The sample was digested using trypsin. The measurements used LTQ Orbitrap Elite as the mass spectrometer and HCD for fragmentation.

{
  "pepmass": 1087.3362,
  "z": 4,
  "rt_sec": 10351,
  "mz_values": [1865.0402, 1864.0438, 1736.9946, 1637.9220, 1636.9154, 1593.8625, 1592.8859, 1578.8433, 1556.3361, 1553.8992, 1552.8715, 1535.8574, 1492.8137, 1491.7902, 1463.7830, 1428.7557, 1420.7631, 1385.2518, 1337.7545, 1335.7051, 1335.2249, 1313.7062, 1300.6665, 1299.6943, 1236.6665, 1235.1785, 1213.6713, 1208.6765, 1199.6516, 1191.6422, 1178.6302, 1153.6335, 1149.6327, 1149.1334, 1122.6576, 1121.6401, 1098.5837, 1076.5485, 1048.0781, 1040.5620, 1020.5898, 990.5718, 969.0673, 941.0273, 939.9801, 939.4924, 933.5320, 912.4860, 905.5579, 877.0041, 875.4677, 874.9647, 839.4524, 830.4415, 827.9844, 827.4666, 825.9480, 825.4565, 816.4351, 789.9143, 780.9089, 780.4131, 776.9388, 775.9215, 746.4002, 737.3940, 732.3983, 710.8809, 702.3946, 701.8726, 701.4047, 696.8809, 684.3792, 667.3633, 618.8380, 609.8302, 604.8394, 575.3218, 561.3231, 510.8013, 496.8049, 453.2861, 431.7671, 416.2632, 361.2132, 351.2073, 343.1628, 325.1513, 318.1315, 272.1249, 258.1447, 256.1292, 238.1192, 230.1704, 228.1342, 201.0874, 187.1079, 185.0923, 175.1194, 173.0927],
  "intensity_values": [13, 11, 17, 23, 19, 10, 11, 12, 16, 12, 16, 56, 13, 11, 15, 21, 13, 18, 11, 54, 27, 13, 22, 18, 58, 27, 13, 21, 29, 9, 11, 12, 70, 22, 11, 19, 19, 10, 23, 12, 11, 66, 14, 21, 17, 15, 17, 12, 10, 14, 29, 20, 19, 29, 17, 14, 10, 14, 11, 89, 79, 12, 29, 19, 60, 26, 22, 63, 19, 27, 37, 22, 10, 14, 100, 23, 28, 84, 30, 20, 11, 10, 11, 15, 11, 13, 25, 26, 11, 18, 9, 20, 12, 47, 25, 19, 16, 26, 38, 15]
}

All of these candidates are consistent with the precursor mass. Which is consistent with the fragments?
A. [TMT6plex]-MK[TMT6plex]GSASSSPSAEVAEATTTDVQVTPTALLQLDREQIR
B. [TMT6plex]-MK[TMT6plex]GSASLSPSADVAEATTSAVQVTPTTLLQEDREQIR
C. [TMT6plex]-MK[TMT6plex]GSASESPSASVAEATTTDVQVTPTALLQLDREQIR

[TMT6plex]-MK[TMT6plex]GSASESPSASVAEATTTDVQVTPTALLQLDREQIR (C). The matched b and y ions number 27 for A, 10 for B and 36 for C.

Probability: 0.90
Interpreted peaks: 175.1194 = y_1; 416.2632 = y_3; 701.4047 = y_5; 351.2073 = y_5++; 816.4351 = y_6; 1552.8715 = y_13; 776.9388 = y_13++; 827.4666 = y_14++; 877.0041 = y_15++; 941.0273 = y_16++; 990.5718 = y_17++; 1048.0781 = y_18++; 1149.1334 = y_20++; 1199.6516 = y_21++; 1235.1785 = y_22++; 1299.6943 = y_23++; 1335.2249 = y_24++; 1463.7830 = y_27++; 361.2132 = b_1; 431.7671 = b_4++; 1020.5898 = b_6; 510.8013 = b_6++; 1149.6327 = b_7; 575.3218 = b_7++; 1236.6665 = b_8; 618.8380 = b_8++; 667.3633 = b_9++; 1420.7631 = b_10; 710.8809 = b_10++; 1491.7902 = b_11; 746.4002 = b_11++; 1578.8433 = b_12; 789.9143 = b_12++; 839.4524 = b_13++; 874.9647 = b_14++; 939.4924 = b_15++; 684.3792 = y_5-NH3; 912.4860 = y_7-NH3; 1040.5620 = y_8-NH3; 1153.6335 = y_9-NH3; 1337.7545 = y_11-NH3; 1535.8574 = y_13-NH3; 1636.9154 = y_14-NH3; 1864.0438 = y_16-NH3; 609.8302 = b_8-H2O++; 701.8726 = b_10-H2O++; 737.3940 = b_11-H2O++; 780.9089 = b_12-H2O++; 830.4415 = b_13-H2O++; 1121.6401 = a_7; 1208.6765 = a_8; 173.0927 = internal-AT; 185.0923 = internal-SP; 187.1079 = internal-SV; 201.0874 = internal-AE; 228.1342 = internal-VQ; 238.1192 = internal-PSA-H2O; 256.1292 = internal-PSA; 258.1447 = internal-ASV; 272.1249 = internal-SPS; 318.1315 = internal-TTD; 343.1628 = internal-DVQ; 230.1704 = intact tag; 875.4677 = b_14++ 13C; 1637.9220 = y_14-NH3 13C; 1865.0402 = y_16-NH3 13C